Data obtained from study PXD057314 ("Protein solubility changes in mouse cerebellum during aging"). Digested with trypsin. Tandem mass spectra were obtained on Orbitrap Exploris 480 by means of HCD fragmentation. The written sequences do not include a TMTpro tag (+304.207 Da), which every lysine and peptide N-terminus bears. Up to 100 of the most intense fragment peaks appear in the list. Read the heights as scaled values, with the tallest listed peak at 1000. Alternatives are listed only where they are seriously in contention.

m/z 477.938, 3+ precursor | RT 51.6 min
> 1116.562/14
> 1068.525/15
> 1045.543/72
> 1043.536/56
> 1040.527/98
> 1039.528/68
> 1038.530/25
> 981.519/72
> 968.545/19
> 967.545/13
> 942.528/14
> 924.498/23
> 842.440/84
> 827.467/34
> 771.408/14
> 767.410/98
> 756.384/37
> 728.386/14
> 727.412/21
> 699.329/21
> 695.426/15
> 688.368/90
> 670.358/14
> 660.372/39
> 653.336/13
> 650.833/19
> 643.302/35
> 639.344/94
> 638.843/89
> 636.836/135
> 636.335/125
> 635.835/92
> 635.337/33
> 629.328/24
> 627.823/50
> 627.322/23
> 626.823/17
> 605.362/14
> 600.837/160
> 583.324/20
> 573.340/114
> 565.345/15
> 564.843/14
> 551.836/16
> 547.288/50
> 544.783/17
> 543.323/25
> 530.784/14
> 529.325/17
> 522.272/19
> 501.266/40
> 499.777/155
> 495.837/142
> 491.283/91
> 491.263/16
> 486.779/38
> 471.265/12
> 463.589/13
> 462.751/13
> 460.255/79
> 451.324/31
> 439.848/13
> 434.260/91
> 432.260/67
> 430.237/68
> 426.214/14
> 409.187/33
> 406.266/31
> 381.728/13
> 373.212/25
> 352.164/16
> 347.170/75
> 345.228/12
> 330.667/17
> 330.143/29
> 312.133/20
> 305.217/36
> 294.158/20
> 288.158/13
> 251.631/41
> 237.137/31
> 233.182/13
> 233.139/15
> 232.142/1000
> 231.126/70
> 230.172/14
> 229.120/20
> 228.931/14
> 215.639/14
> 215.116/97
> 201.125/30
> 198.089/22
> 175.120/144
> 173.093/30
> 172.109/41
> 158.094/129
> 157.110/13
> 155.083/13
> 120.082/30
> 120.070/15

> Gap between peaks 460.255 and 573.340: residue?
Taking the difference yields 113.085, in agreement with leucine or isoleucine (L/I), residue mass 113.084.

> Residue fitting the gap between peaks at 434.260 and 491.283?
Observed 57.023, residue mass 57.021, matched to glycine (G).

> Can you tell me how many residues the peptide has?
Residue count: 10.

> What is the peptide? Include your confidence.
EGPRDILDGR
How sure: secure, 99%

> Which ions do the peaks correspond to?
int. GP 155.08 | y1-H2O 157.11 | y1-NH3 158.09 | y1 175.12 | int. DI-CO 201.13 | y2-NH3 215.12 | int. DI 229.12 | y2 232.14 | cleaved tag 305.22 | y3-NH3 330.14 | y3 347.17 | a1 406.27 | int. GPRD 426.21 | b5 2+ 430.24 | b1 434.26 | y4 460.26 | y8-NH3 2+ 462.75 | y8 2+ 471.27 | b6 2+ 486.78 | y9-NH3 2+ 491.26 | b2 491.28 | y9 2+ 499.78 | b7 2+ 543.32 | y5 573.34 | b8 2+ 600.84 | y6-H2O 670.36 | y6 688.37 | b4-NH3 727.41 | b5-NH3 842.44 | y8-NH3 924.50 | y9-NH3 981.52

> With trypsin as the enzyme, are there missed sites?
1 left uncut: after R4.